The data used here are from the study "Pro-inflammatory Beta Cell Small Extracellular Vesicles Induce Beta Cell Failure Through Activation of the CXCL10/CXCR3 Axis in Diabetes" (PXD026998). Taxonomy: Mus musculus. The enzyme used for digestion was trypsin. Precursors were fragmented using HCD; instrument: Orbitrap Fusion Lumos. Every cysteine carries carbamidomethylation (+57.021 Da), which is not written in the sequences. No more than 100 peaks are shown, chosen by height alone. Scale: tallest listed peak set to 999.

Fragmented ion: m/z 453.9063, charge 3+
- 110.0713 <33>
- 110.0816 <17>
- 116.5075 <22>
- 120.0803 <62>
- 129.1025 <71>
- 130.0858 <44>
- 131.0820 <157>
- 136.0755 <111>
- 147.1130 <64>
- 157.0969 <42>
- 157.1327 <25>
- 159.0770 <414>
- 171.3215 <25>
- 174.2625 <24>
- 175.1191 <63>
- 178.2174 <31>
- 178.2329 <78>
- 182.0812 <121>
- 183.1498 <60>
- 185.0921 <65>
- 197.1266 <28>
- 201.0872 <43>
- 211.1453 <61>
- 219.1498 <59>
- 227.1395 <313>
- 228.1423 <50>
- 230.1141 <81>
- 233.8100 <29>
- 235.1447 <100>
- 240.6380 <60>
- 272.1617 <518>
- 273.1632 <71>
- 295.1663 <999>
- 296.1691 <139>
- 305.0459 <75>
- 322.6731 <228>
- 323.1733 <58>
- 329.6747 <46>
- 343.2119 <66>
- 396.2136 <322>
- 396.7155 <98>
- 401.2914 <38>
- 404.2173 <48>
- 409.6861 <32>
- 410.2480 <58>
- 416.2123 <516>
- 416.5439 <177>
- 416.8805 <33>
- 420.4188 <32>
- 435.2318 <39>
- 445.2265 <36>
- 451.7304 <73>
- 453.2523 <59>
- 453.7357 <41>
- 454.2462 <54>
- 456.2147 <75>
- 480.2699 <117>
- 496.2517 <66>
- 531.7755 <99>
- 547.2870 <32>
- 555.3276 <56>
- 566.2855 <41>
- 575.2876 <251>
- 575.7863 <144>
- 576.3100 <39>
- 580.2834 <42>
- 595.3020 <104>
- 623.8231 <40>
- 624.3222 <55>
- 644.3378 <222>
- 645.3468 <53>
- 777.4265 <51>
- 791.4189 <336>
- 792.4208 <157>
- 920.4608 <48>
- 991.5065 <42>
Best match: LPSAAEPVDHAPR, probability 99%
Chemical formula: C59H94N18O19 | Mass error: +2.1 ppm | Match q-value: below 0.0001 | From protein: Extracellular serine/threonine protein kinase FAM20C (Fam20c, Q5MJS3) | Position in protein: 105-117 | Species: Mus musculus | Observed mass: 1358.697 Da | Order not fixed by the main ion series: P7-V8, A11-P12
Assigned peaks:
110.0713  immonium H
175.1191  y1
183.1498  a2
211.1453  b2
230.1141  int(SAA)
240.6380  y4^2+
343.2119  y3
396.2136  y7^2+
396.7155  y7^2+ 13C
416.2123  y12^3+
416.5439  y12^3+ 13C
416.8805  y12^3+ 13C2
451.7304  y8-18^2+
456.2147  int(PSAAE)
480.2699  y4
496.2517  y9^2+
531.7755  y10^2+
566.2855  y11-18^2+
575.2876  y11^2+
575.7863  y11^2+ 13C
595.3020  y5
623.8231  y12^2+
624.3222  y12^2+ 13C
791.4189  y7
792.4208  y7 13C
920.4608  y8
991.5065  y9